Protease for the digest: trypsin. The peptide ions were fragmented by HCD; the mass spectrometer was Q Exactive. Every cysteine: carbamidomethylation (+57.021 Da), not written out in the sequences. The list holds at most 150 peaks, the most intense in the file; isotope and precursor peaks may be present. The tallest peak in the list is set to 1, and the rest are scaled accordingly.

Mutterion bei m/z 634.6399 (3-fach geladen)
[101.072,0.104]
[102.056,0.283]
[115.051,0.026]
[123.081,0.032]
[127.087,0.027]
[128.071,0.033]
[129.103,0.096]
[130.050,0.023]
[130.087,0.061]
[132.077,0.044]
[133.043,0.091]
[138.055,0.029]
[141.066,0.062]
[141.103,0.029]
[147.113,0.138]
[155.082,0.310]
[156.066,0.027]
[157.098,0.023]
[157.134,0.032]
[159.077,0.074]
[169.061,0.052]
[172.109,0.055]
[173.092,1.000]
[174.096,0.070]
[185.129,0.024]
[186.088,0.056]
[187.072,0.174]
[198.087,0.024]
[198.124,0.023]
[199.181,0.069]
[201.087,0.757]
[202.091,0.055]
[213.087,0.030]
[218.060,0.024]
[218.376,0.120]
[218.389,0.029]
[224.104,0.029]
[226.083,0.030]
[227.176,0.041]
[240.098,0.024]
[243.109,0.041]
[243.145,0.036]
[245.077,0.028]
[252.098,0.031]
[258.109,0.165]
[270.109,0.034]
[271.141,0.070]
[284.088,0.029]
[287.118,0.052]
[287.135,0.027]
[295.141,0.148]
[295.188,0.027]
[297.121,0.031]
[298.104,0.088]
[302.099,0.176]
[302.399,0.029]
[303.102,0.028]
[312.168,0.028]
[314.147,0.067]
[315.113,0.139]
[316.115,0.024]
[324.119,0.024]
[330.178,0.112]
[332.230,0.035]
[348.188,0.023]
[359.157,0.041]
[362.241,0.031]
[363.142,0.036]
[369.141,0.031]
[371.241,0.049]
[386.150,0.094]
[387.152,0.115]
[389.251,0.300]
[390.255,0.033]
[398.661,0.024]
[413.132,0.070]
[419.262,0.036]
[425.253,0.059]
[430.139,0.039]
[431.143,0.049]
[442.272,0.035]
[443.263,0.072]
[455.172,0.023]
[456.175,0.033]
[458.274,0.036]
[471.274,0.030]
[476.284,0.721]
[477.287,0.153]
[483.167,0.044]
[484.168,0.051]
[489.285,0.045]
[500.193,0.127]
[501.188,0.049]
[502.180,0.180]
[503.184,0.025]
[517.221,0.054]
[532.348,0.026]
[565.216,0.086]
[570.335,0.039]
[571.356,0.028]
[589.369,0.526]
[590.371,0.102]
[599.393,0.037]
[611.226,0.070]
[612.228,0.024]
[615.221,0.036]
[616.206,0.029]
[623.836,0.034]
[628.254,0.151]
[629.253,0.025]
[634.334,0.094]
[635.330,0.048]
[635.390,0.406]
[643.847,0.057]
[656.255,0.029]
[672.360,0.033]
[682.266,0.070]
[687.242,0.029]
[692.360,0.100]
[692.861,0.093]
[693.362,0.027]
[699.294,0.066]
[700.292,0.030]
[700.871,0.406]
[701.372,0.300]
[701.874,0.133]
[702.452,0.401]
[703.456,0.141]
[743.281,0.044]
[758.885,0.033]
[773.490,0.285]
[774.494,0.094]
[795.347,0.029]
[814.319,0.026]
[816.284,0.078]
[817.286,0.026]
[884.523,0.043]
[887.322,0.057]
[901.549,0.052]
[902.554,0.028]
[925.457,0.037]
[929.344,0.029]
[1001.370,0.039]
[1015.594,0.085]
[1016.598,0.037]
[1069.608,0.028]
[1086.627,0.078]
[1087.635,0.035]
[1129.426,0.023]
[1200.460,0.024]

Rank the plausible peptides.
- AEGEDPGCANQALISK[+114.0429]K 0.99

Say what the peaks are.
immonium Q (101.072); immonium E (102.056); int PG-28 (127.087); y1-18 (129.103); y1-17 (130.087); immonium C(cam) (133.043); y1 (147.113); int PG (155.082); int AL-28 (157.134); int EG-28 (159.077); int EG-18 (169.061); a2 (173.092); a2+i (174.096); int AL (185.129); int AN (186.088); int EG (187.072); int LI-28 (199.181); b2 (201.087); b2+i (202.091); int DP (213.087); int GC (218.060); int LI (227.176); b3-18 (240.098); int NQ (243.109); int ED (245.077); b3 (258.109); int DPG (270.109); int GED-18 (284.088); y4^2 (295.188); int EGE-18 (298.104); int GED (302.099); int GED+i (303.102); int SK[+114.0429]-18 (312.168); int ANQ (314.147); int PGC (315.113); int EGE (316.115); int SK[+114.0429] (330.178); a4 (359.157); b4-18 (369.141); y2-18 (371.241); int PGCA (386.150); b4 (387.152); y2 (389.251); y2+i (390.255); int ISK[+114.0429]-18 (425.253); int DPGC (430.139); int EGED (431.143); y7-18^2 (442.272); int ISK[+114.0429] (443.263); y3-18 (458.274); y3 (476.284); y3+i (477.287); b5-18 (484.168); int PGCAN (500.193); b5 (502.180); b5+i (503.184); y4-18 (571.356); y4 (589.369); y4+i (590.371); y10^2 (623.836); int PGCANQ (628.254); int PGCANQ+i (629.253); b7 (656.255); y12-17^2 (692.360); y12-17^2+i (692.861); y12-17^2+2i (693.362); y12^2 (700.871); y12^2+i (701.372); y12^2+2i (701.874); y5 (702.452); y5+i (703.456); y6 (773.490); y6+i (774.494); b8 (816.284); b8+i (817.286); y7-17 (884.523); b9 (887.322); y7 (901.549); y7+i (902.554); b10 (1001.370); y8 (1015.594); y8+i (1016.598); y9-17 (1069.608); y9 (1086.627); y9+i (1087.635); b11 (1129.426); b12 (1200.460)